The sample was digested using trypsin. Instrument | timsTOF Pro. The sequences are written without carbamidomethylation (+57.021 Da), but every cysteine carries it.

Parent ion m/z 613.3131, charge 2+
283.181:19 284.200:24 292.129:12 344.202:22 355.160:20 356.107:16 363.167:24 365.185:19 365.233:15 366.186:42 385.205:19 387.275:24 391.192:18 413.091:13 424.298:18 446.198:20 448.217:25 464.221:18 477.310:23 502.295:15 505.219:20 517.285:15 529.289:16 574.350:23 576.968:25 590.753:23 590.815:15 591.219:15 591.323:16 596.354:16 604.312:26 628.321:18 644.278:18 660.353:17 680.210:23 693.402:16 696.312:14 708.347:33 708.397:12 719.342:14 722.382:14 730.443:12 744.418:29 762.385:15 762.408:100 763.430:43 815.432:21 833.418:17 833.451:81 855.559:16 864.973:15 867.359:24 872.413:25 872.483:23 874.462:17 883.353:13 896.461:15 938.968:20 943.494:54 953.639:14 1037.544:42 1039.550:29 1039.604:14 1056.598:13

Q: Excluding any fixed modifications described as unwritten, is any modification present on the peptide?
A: No, none.

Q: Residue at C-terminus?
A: That is arginine (R).

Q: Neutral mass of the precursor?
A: Neutral mass: 1224.612 Da; formula: (m/z − 1.00728) × 2.

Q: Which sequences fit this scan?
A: TSGFAPYDLVR
How sure: 99%

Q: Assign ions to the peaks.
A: 292.129 -> int SGF; 363.167 -> int SGFA; 387.275 -> y3; 446.198 -> b5-H2O; 464.221 -> b5; 502.295 -> y4; 604.312 -> precursor-H2O 2+; 744.418 -> y6-H2O; 762.408 -> y6; 815.432 -> y7-H2O; 833.451 -> y7; 1037.544 -> y9

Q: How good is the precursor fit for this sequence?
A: We calculate m/z 613.3142, so the error is -1.8 ppm.

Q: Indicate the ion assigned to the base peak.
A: m/z 762.408 is labelled y6, which refers to the last 6 residues (PYDLVR), charge 1+.